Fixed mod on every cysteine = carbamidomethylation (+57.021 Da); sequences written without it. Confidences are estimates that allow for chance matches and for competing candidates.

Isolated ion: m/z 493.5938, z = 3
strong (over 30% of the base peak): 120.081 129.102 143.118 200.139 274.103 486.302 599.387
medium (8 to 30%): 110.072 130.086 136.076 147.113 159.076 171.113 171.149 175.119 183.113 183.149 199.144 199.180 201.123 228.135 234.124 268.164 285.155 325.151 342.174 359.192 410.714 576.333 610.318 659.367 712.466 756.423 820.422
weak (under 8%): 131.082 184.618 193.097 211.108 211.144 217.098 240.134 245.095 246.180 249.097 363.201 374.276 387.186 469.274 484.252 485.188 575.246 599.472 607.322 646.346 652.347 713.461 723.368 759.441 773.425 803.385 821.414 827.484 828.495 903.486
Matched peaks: 143.12 -> a2, 129.10 -> y1-H2O, 120.08 -> Imm-F, 756.42 -> y7-CH4SO, 820.42 -> y7, 171.11 -> b2, 410.71 -> y7++, 147.11 -> y1, 130.09 -> y1-NH3, 285.16 -> b3, 576.33 -> y5, 659.37 -> y6-CH4SO, 342.17 -> internal NLN, 374.28 -> y3, 575.25 -> internal PM(ox)SDK, 723.37 -> y6, 246.18 -> y2, 903.49 -> y8-CH4SO, 484.25 -> y8++
Proposed sequence: GLNLNFPM(ox)SDKVK (firm, 99%)
PTMs: oxidation on M8
Monoisotopic mass: 1477.7599 Da
Backbone bonds with an ion: 9 of 12
Measured neutral mass: 1477.760 Da

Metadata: The proteins underwent trypsin digestion. Acquisition: HCD on Q Exactive.